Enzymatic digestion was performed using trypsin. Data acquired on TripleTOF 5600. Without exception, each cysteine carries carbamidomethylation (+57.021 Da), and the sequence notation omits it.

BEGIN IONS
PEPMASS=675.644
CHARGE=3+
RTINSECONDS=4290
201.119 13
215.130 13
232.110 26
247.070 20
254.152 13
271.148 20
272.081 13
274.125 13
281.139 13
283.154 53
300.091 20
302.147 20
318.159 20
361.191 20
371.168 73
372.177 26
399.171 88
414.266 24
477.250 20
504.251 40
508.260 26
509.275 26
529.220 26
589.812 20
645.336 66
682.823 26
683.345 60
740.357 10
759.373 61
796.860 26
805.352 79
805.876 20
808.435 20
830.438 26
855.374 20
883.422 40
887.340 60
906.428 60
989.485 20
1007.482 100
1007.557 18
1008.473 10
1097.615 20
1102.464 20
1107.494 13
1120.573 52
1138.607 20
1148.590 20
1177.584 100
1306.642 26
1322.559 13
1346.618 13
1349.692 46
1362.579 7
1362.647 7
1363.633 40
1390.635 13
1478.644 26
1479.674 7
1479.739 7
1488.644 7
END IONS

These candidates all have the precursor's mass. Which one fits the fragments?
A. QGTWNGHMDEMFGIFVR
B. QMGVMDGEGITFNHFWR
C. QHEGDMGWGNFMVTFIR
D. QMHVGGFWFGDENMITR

Result: B, QMGVMDGEGITFNHFWR.

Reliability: 99%
Ions assigned: a2 = 232.110; b4-NH3 = 399.171; y7 2+ = 504.251; y3 = 508.260; b5-H2O = 529.220; y4 = 645.336; y5 = 759.373; y13-NH3 2+ = 796.860; y13 2+ = 805.352; y15 2+ = 883.422; b9-H2O = 887.340; y6 = 906.428; y7-H2O = 989.485; y7 = 1007.482; b11-NH3 = 1102.464; y8 = 1120.573; y9 = 1177.584; y10 = 1306.642; y11-NH3 = 1346.618; b13-H2O = 1362.579; y11 = 1363.633